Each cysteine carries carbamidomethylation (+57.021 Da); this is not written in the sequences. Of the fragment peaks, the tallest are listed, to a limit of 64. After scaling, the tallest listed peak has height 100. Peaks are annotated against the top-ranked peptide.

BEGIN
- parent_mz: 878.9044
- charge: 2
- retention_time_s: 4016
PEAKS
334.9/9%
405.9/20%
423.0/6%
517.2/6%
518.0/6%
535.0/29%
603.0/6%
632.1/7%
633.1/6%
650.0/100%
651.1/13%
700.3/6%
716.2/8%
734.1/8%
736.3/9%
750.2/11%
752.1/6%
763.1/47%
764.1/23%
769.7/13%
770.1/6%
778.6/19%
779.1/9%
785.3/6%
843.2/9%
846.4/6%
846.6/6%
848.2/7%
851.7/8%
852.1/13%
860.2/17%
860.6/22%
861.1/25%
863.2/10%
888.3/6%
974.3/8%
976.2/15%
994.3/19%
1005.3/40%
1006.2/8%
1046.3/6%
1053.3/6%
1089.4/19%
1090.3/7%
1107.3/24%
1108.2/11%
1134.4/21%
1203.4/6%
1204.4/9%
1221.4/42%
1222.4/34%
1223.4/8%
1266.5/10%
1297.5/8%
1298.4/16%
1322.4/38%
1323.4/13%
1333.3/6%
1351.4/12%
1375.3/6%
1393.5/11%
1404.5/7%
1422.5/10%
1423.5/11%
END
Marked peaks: y2+ = 334.9; y3+ = 405.9; y4-H2O+ = 517.2; y4+ = 535.0; y5-H2O+ = 632.1; y5+ = 650.0; y5+ isotope = 651.1; b7-H2O+ = 734.1; b7+ = 752.1; y6+ = 763.1; y6+ isotope = 764.1; y13-H2O++ = 769.7; y13++ = 778.6; b8-H2O+ = 863.2; b9-H2O+ = 976.2; b9+ = 994.3; y8+ = 1005.3; y8+ isotope = 1006.2; b10-H2O+ = 1089.4; b10-H2O+ isotope = 1090.3; b10+ = 1107.3; b10+ isotope = 1108.2; y9+ = 1134.4; y10-H2O+ = 1203.4; b11-H2O+ = 1204.4; y10+ = 1221.4; y11+ = 1322.4; y11+ isotope = 1323.4; b12-H2O+ = 1333.3; b12+ = 1351.4; y12-H2O+ = 1375.3; y12+ = 1393.5; b13-H2O+ = 1404.5; b13+ = 1422.5
Proposed sequence: ISYATSEELLDEACR, 99%
Explained intensity: 68%
Backbone bonds with an ion: 11 of 14
Measured neutral mass: 1755.794 Da
Order not shown by the fragments: I1-S2, E8-L9, C14-R15

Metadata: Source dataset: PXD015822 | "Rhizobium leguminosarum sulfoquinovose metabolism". The sample material stems from Rhizobium cf. leguminosarum. Experimental condition: material: whole cell lysate; treatment: sulfoquinovose. The enzyme used for digestion was trypsin. Instrument and fragmentation method: LTQ Orbitrap Elite, CID. Fragment masses are of low resolution, good to about 0.5 m/z.